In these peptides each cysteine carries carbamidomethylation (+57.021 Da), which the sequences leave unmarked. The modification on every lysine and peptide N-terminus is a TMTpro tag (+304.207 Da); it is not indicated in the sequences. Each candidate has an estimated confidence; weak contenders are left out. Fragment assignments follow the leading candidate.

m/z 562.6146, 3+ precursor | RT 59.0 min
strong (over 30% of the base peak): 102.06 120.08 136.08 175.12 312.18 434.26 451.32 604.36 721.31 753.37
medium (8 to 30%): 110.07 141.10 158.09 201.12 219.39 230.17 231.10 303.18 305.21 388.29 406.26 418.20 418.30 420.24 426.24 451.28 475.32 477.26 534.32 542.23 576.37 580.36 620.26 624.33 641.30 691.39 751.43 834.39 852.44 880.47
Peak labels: y1 +R (175.12), y3 +AG (303.18), y4 +D (418.20), y6 +SD (620.26), y7 +T (721.31), y8 +I (834.39), b1 +N[Deamidated] (420.24), b2 +G (477.26), b3 +F (624.33), b4 +E (753.37), b5 +V (852.44), y1-NH3 (158.09), E immonium (102.06), F immonium (120.08), tag ion (305.21)
Proposed sequence: N[Deamidated]GFEVITSDDAGR, probability 0.99
Modifications: deamidation on N1 | Formula: C65[13C]7H113N17[15N]2O27 | Theoretical neutral mass: 1684.8229 Da | Error: -0.5 ppm | Share of listed intensity explained: 47% | Cleavages seen: 10 of 12 | Stretches of unproven order: S8-D9, A11-G12

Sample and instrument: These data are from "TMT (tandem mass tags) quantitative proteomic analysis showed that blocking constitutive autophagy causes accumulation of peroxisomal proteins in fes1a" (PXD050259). The sample was taken from Arabidopsis thaliana. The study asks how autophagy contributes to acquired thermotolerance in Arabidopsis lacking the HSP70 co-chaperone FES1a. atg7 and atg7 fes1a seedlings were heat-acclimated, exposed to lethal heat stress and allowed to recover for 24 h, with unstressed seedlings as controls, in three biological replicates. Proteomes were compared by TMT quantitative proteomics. Experimental condition: material: seedlings; medium: MS solid medium. Cleaved with trypsin. Note that the data were acquired on Q Exactive HF with HCD fragmentation.